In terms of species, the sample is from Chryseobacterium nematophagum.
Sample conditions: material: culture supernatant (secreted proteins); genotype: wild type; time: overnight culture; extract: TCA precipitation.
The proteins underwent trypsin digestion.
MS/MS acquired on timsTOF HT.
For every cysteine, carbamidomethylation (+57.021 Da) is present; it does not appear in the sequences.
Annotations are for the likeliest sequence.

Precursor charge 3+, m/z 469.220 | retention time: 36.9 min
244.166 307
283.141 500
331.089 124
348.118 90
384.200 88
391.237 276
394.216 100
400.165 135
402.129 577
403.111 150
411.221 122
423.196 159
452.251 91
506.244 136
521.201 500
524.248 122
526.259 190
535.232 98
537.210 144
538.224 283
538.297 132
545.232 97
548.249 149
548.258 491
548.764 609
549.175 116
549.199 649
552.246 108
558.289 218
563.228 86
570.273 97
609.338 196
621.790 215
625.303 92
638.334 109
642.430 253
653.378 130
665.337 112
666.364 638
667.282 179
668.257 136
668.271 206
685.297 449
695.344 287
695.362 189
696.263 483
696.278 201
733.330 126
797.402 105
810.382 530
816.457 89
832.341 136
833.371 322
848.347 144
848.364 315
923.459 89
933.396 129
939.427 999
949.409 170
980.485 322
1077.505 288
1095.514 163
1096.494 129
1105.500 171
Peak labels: {"411.221": "y3 +YTK", "558.289": "y4 +F", "695.344": "y5 +H", "810.382": "y6 +D", "923.459": "y7 +I", "980.485": "y8 +G", "1095.514": "y9 +N(deam)", "548.258": "y9++", "621.790": "y10++ +F", "848.364": "b7", "1077.505": "y9-H2O", "283.141": "a2", "423.196": "int GIDH", "548.764": "y9++ iso1"}
Possible sequences:
- YFN(deam)GIDHFYTK (prob. 99%)
Molecular formula: C68H88N14O19 | Monoisotopic mass: 1404.6350 Da | Intensity explained: 29% | Cleavages seen: 8 of 10 | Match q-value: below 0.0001 | Residues whose order the peaks leave open: Y9-K11